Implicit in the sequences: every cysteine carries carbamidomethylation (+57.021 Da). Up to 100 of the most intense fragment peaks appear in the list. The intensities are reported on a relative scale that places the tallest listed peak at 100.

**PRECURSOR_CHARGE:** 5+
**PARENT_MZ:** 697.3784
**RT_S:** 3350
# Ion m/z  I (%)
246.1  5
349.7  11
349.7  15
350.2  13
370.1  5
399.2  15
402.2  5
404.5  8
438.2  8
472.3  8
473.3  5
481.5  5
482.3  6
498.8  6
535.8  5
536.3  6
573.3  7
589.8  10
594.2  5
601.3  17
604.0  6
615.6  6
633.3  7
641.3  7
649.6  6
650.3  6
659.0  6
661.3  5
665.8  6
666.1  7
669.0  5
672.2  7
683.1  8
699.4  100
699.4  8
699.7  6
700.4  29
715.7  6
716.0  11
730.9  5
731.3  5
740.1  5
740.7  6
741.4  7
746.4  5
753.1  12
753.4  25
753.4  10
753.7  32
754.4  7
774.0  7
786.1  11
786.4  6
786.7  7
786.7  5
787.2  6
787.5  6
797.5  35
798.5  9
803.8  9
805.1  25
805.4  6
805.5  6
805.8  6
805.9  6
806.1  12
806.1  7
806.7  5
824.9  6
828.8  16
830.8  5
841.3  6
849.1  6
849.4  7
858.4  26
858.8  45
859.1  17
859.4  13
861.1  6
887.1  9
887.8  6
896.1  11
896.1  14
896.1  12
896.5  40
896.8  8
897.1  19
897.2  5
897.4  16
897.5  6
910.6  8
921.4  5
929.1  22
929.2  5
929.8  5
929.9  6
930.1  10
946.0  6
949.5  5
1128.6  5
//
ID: LERYRQGEIINGRWAMLGIVGCIVPELLAR, probability 98%
Mods: only the fixed ones | Chemical formula: C155H256N46O41S2 | Calculated mass: 3481.8803 Da | Error: -7.1 ppm | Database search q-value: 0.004 | Source protein: Chloroplast light-harvesting complex II protein Lhcbm3 (A4QPH9) | Position in protein: 146-175 | Precursor neutral mass: 3481.856 Da
Peak labels:
699.4,y(13)^2+
858.8,b(22)^3+
896.5,b(23)^3+
797.5,y(7)
753.4,b(19)^3+
601.3,y(5)
349.7,y(6)^2+
399.2,b(3)
798.5,y(7) isotope
910.6,y(8)
472.3,y(4)
246.1,y(2)
949.5,y(17)^2+

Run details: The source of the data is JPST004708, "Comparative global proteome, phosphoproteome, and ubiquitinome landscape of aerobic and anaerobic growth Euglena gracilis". Organism(s): Euglena gracilis. Experimental condition: strain: NIES-48; material: cells; treatment: anaerobic (sealed, dark, no shaking, 2 days); medium: nitrogen-free modified Cramer-Myers medium pH 3.5; extract: K-epsilon-GG ubiquitin remnant peptide enrichment; method: timsTOF HT, 60 min gradient, DDA. The digesting enzyme was trypsin. The fragment scans are low resolution (about ±0.5 m/z).